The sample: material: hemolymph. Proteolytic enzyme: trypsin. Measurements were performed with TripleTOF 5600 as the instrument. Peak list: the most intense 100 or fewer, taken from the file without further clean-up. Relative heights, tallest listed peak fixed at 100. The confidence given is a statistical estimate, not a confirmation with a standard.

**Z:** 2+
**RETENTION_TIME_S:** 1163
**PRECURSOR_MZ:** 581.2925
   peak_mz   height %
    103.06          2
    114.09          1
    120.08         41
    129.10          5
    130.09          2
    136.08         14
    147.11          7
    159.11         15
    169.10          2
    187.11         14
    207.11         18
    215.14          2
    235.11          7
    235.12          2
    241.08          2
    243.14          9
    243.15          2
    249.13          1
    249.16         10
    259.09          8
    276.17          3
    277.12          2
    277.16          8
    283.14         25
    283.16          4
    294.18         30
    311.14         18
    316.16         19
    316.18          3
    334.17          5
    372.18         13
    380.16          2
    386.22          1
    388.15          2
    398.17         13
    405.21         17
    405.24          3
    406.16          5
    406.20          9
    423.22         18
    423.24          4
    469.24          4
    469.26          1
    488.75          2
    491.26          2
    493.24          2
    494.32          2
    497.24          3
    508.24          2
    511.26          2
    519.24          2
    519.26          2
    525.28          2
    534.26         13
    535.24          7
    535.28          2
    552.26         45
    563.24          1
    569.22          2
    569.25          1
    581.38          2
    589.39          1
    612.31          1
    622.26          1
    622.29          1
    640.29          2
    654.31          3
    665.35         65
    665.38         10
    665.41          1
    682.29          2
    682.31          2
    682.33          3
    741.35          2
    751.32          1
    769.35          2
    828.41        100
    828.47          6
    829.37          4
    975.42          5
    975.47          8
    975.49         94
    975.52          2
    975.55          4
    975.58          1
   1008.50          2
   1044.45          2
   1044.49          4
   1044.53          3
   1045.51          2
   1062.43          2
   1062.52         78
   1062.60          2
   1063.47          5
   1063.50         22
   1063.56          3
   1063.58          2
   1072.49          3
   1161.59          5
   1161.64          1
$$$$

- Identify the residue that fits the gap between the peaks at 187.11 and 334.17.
  The match is phenylalanine (F): gap 147.06, residue mass 147.07.

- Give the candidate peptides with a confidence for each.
  VSFYIEEFK
Reliability: high

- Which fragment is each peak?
  828.41 = y(6) | 975.49 = y(7) | 1062.52 = y(8) | 665.35 = y(5) | 552.26 = y(4) | 120.08 = immonium F | 294.18 = y(2) | 283.14 = FY-CO internal | 316.16 = b(3)-H2O | 423.22 = y(3) | 207.11 = SF-CO internal | 311.14 = FY internal | 405.21 = y(3)-H2O | 159.11 = a(2) | 187.11 = b(2) | 136.08 = immonium Y | 534.26 = y(4)-H2O | 372.18 = IEE internal | 398.17 = SFY internal | 406.20 = y(3)-NH3 | 243.14 = IE internal | 277.16 = y(2)-NH3 | 259.09 = EE internal | 235.11 = SF internal | 535.24 = y(4)-NH3 | 147.11 = y(1) | 1161.59 = prec | 129.10 = y(1)-H2O | 406.16 = EEF internal | 334.17 = b(3) | 1044.49 = y(8)-H2O | 497.24 = b(4) | 276.17 = y(2)-H2O | 511.26 = SFYI internal | 388.15 = EEF-H2O internal | 380.16 = SFY-H2O internal | 241.08 = EE-H2O internal | 519.24 = IEEF internal | 277.12 = EF internal | 169.10 = b(2)-H2O

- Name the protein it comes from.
  Alpha 2 macroglobulin (C7M84_018195, A0A423SI55), residues 663 to 671 (not unique: other genes encoding it, 1).

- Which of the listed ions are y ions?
  y1, y2, y3, y4, y5, y6, y7 and y8.

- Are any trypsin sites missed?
  There are none.

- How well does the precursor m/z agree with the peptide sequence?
  Against the calculated m/z of 581.2950, the error is -4.2 ppm.